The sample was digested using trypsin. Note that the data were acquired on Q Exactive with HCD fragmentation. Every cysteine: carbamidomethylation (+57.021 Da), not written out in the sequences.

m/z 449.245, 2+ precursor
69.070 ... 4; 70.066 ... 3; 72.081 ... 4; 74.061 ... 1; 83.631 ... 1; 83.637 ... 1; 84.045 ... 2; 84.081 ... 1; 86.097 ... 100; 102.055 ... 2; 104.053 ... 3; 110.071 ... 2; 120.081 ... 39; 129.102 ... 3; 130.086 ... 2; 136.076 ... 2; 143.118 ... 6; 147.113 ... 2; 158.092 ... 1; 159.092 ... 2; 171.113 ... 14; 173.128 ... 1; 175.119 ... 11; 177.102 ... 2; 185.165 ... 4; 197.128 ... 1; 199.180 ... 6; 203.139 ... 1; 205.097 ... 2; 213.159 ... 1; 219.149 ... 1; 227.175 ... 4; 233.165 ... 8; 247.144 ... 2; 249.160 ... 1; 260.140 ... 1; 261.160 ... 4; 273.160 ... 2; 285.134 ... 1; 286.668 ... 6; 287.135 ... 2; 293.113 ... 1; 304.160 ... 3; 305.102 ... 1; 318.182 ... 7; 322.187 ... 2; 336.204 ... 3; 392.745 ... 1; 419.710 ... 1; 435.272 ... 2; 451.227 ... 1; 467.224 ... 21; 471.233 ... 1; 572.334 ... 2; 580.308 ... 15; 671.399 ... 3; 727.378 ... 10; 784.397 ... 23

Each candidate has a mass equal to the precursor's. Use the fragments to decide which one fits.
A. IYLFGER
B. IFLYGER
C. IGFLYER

It's C: IGFLYER. Totals of matched b and y ions: 3 for A, 4 for B and 8 for C.

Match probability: 99%
Identified fragments: 84.045 [Imm-E-H2O], 86.097 [Imm-L/I], 102.055 [Imm-E], 120.081 [Imm-F], 136.076 [Imm-Y], 143.118 [a2], 158.092 [y1-NH3], 171.113 [b2], 175.119 [y1], 177.102 [GF-CO internal], 205.097 [GF internal], 233.165 [FL-CO internal], 261.160 [FL internal], 287.135 [y2-NH3], 293.113 [YE internal], 304.160 [y2], 318.182 [b3], 467.224 [y3], 580.308 [y4], 727.378 [y5], 784.397 [y6]